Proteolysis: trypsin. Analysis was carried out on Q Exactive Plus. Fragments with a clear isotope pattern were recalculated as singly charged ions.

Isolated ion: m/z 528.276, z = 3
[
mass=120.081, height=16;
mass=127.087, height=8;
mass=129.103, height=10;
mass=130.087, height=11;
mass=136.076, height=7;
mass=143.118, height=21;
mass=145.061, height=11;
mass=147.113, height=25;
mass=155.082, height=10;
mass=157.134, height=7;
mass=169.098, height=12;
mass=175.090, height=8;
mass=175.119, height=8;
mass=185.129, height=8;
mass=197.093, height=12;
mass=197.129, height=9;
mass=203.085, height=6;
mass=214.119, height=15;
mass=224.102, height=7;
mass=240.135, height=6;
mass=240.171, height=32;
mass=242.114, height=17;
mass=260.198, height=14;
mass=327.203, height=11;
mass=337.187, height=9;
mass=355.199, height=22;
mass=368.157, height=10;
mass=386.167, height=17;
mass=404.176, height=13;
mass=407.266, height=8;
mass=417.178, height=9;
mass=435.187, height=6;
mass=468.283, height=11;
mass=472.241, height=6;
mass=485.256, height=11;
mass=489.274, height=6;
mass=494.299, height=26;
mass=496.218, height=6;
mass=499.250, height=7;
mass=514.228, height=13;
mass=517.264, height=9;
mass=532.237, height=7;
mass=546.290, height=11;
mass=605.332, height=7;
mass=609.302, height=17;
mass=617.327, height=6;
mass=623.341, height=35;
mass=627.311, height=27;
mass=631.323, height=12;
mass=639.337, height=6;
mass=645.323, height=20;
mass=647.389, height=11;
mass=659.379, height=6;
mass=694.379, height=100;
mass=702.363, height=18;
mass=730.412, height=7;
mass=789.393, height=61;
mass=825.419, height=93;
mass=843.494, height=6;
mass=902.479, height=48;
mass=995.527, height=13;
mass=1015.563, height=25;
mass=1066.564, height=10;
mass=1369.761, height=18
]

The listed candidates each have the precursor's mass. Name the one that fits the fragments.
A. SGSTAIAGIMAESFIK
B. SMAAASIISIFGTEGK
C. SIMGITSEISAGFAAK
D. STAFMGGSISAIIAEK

A. b and y ions matched in the spectrum: 13 for A, 1 for B, 1 for C and 1 for D.

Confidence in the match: 99%
Ion assignments: 147.113 = y1; 260.198 = y2; 407.266 = y3; 494.299 = y4; 623.341 = y5; 694.379 = y6; 825.419 = y7; 995.527 = y9; 1066.564 = y10; 145.061 = b2; 404.176 = b5; 517.264 = b6; 645.323 = b8; 129.103 = y1-H2O; 130.087 = y1-NH3; 605.332 = y5-H2O; 617.327 = y12-NH3^2; 386.167 = b5-H2O; 499.250 = b6-H2O; 627.311 = b8-H2O; 157.134 = int AI-CO; 175.090 = int MA-CO; 185.129 = int AI; 203.085 = int MA; 435.187 = int AESF; 120.081 = imm F